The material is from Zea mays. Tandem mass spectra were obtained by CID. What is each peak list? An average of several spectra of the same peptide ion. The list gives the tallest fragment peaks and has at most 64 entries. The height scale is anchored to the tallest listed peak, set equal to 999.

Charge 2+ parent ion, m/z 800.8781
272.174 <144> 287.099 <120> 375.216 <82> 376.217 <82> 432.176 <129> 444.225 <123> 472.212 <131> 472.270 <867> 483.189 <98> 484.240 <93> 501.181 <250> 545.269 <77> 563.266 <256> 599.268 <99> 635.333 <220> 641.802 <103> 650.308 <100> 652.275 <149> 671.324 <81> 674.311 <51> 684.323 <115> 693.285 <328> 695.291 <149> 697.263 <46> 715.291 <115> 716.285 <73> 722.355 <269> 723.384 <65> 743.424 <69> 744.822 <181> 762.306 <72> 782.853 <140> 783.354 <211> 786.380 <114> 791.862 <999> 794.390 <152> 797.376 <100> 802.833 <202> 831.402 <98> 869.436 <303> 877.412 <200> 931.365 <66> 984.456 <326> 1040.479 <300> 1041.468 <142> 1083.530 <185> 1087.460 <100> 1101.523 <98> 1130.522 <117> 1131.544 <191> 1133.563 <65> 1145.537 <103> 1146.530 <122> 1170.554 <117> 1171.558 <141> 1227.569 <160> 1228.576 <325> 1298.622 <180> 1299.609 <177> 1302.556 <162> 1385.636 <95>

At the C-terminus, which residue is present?
Residue: lysine (K).

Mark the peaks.
y3 +DIK = 375.216 | y4 +P = 472.270 | y5 +Y = 635.333 | y6 +S = 722.355 | y7 +F = 869.436 | y8 +D = 984.456 | y9 +V = 1083.530 | y10 +S = 1170.554 | y11 +G = 1227.569 | y12 +A = 1298.622 | y13 +S = 1385.636 | y13-H2O^2 = 684.323 | b6-NH3 = 501.181 | b7-H2O = 599.268 | b8-NH3 = 715.291 | precursor-H2O^2 = 791.862 | b8-NH3+i = 716.285 | y10+i = 1171.558 | y12+i = 1299.609

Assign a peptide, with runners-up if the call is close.
1. QSSAGSVDFSYPDIK [near certain, 99%]

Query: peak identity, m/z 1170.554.
The ion at m/z 1170.554 is y10, corresponding to the last 10 residues (SVDFSYPDIK), charge 1+.

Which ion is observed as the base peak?
The ion precursor-H2O^2 gives the peak at m/z 791.862; it corresponds to the whole peptide after loss of water.